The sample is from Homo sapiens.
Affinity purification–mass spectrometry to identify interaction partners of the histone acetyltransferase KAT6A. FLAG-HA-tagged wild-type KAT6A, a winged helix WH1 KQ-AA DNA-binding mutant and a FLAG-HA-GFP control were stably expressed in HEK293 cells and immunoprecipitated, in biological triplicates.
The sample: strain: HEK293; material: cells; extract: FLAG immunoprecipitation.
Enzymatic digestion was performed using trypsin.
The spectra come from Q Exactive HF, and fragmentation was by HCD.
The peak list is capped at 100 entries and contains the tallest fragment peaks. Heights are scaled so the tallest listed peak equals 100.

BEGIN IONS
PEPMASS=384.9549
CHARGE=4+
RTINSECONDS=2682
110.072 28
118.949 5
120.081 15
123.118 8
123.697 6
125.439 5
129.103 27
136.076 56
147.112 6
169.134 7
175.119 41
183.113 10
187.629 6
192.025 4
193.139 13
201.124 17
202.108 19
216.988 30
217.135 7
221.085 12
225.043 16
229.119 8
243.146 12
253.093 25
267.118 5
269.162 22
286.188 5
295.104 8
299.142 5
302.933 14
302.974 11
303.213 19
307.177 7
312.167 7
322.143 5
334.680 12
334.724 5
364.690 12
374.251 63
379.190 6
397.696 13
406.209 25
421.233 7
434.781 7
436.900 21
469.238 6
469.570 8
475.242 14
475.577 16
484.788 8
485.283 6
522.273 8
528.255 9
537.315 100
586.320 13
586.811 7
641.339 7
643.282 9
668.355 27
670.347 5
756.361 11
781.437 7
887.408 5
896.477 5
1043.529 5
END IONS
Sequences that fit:
  LDHKFDLMYAKR	confident
Modifications: none
Formula: C70H109N19O18S
Theoretical neutral mass: 1535.7919 Da
Precursor mass error: -0.9 ppm
Share of listed intensity explained: 60%
Bond coverage: 11 of 11
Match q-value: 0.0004
Precursor neutral mass: 1535.790 Da
Stretches of unproven order: none
Interpreted peaks: 110.072 is imm H, 120.081 is imm F, 136.076 is imm Y, 175.119 is y1, 187.629 is y3²⁺, 201.124 is a2, 229.119 is b2, 253.093 is internal DH, 269.162 is y4²⁺, 286.188 is y2-NH3, 303.213 is y2, 312.167 is b5-H2O²⁺, 334.680 is y5²⁺, 374.251 is y3, 436.900 is y10³⁺, 475.242 is y11³⁺, 475.577 is y11³⁺ iso1, 522.273 is y8²⁺, 528.255 is internal DHKF, 537.315 is y4, 586.320 is y9²⁺, 641.339 is b5, 668.355 is y5, 756.361 is b6, 781.437 is y6, 896.477 is y7, 1043.529 is y8